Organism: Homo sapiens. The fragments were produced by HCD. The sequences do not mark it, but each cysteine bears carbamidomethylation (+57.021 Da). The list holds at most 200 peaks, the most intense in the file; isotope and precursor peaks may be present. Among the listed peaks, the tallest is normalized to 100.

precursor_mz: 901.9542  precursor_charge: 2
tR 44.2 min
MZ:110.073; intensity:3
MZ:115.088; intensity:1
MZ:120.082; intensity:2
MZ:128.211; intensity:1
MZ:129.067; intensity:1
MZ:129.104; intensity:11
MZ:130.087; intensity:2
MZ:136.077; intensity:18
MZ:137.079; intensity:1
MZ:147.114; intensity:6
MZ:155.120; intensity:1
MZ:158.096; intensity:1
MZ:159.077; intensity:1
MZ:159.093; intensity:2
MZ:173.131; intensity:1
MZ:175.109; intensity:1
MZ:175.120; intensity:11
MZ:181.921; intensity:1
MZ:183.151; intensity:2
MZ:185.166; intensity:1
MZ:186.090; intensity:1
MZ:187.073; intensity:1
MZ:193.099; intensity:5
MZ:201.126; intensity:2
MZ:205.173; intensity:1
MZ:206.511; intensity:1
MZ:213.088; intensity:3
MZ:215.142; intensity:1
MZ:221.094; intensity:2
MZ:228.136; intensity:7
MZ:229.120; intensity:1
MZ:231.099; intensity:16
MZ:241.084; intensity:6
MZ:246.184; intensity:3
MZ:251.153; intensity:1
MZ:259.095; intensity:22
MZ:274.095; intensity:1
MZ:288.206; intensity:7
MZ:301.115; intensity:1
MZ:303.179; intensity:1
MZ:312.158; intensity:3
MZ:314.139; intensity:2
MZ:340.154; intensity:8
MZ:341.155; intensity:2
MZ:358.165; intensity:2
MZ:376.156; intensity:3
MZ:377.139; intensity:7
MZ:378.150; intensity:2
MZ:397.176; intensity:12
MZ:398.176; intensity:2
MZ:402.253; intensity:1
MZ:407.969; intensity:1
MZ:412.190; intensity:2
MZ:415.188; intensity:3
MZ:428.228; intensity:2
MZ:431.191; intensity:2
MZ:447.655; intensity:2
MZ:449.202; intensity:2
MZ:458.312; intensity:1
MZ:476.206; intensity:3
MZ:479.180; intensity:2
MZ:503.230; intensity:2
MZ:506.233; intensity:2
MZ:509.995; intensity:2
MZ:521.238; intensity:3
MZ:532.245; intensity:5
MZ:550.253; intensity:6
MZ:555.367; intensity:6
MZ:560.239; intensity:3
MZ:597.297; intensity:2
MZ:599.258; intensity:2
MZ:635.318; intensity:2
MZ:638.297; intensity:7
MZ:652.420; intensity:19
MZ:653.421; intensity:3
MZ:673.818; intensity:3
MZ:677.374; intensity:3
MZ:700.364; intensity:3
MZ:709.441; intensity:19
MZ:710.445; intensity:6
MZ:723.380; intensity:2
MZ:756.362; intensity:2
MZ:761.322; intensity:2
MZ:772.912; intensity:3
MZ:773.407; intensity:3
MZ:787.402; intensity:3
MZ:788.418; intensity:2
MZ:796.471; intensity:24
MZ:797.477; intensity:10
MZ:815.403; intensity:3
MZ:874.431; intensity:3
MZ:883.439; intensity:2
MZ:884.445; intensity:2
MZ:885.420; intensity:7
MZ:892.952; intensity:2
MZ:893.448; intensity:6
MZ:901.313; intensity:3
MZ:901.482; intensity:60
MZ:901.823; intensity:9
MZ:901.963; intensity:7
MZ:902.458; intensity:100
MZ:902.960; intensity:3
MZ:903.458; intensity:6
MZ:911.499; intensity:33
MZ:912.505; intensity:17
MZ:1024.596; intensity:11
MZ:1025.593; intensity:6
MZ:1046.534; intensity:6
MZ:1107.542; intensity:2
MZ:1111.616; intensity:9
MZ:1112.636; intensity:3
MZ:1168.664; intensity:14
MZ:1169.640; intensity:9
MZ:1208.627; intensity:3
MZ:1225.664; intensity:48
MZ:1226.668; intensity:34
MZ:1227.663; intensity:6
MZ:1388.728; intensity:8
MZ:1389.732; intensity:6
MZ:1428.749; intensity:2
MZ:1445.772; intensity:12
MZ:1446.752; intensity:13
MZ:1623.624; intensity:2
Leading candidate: EEVGYGGSIDSGPPGLLR (confident)
Elemental formula: C78H123N21O28
Explained intensity: 51%
Bonds covered: 14 of 17
Protein match: Disintegrin and metalloproteinase domain-containing protein 30 (ADAM30, Q9UKF2)
Position in protein: 662-679
Measured neutral mass: 1801.894 Da
Marked peaks:
* 1225.66 = y13
* 1226.67 = y13 isotope
* 911.50 = y9
* 796.47 = y8
* 259.10 = b2
* 709.44 = y7
* 652.42 = y6
* 136.08 = Imm-Y
* 912.51 = y9 isotope
* 231.10 = a2
* 397.18 = b4-H2O
* 175.12 = y1
* 1024.60 = y10
* 797.48 = y8 isotope
* 1111.62 = y11
* 340.15 = b3-H2O
* 1388.73 = y14
* 901.96 = parent++
* 288.21 = y2
* 1227.66 = y13 2nd isotope
* 241.08 = b2-H2O
* 710.45 = y7 isotope
* 555.37 = y5
* 1389.73 = y14 isotope
* 1025.59 = y10 isotope
* 893.45 = parent-NH3++
* 193.10 = int(GY-CO)
* 653.42 = y6 isotope
* 415.19 = b4
* 560.24 = b5-H2O
* 1208.63 = y13-NH3
* 773.41 = y16++ isotope
* 772.91 = y16++
* 221.09 = int(GY)
* 892.95 = parent-H2O++
* 358.17 = b3
* 398.18 = b4-H2O isotope
* 723.38 = y15++
* 761.32 = b8-H2O
* 341.16 = b3-H2O isotope
* 201.13 = int(SI)
* 458.31 = y4
* 229.12 = int(EV)
* 173.13 = int(SI-CO)
* 137.08 = Imm-Y isotope
* 158.10 = y1-NH3